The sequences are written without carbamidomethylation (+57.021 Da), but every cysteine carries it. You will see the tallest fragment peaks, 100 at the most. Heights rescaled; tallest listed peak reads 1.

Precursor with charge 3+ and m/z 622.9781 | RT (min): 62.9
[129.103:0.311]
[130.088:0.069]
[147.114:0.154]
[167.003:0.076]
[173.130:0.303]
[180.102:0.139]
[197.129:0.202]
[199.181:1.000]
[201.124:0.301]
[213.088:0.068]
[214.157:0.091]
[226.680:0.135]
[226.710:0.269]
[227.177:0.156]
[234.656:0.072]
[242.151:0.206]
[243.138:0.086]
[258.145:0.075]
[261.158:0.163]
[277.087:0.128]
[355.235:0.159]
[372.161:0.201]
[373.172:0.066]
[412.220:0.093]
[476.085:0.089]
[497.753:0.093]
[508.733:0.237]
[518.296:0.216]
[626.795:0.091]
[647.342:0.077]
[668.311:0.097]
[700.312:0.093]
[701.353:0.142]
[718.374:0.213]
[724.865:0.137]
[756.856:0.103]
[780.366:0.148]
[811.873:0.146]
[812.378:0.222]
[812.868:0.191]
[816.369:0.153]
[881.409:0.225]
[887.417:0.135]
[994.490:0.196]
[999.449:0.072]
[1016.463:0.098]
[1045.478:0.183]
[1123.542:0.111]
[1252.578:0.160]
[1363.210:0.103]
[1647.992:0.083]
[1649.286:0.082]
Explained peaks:
- 147.114: y1 +K
- 261.158: y2 +N
- 518.296: y4 +KE
- 647.342: y5 +E
- 718.374: y6 +A
- 881.409: y7 +M[+31.9898]
- 994.490: y8 +I
- 497.753: y8++
- 1123.542: y9 +E
- 1252.578: y10 +E
- 626.795: y10++
- 700.312: y11++ +M[+15.9949]
- 756.856: y12++ +L
- 227.177: b2 +LI
- 355.235: b3 +Q
- 129.103: y1-H2O
- 130.088: y1-NH3
- 373.172: y3-NH3
- 701.353: y6-NH3
- 668.311: y11-CH4SO++
- 811.873: y13-H2O++
- 812.378: y13-NH3++
- 199.181: a2
- 214.157: int(IQ-CO)
- 242.151: int(IQ)
- 243.138: int(EI)
- 258.145: int(EK)
- 277.087: int(M[+15.9949]E)
Proposed peptide: LIQLM[+15.9949]EEIM[+31.9898]AEKENK [good, 90%]
Mods: oxidation on M5 and dioxidation on M9
Chemical formula: C78H135N19O29S2
Calculated monoisotopic mass: 1865.9115 Da
Mass error: +0.5 ppm
Matched intensity: 58%
Backbone bonds with an ion: 12 of 14
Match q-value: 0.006
Source protein: Probable ATP-dependent RNA helicase DDX17 (DDX17, Q92841)
Protein positions: 406-420
Organism: Homo sapiens
Precursor neutral mass: 1865.912 Da

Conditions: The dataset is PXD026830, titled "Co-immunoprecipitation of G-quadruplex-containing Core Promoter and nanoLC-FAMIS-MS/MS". Source organism: Homo sapiens. Enzyme: trypsin. MS instrument: Orbitrap Exploris 480 | fragmentation: HCD.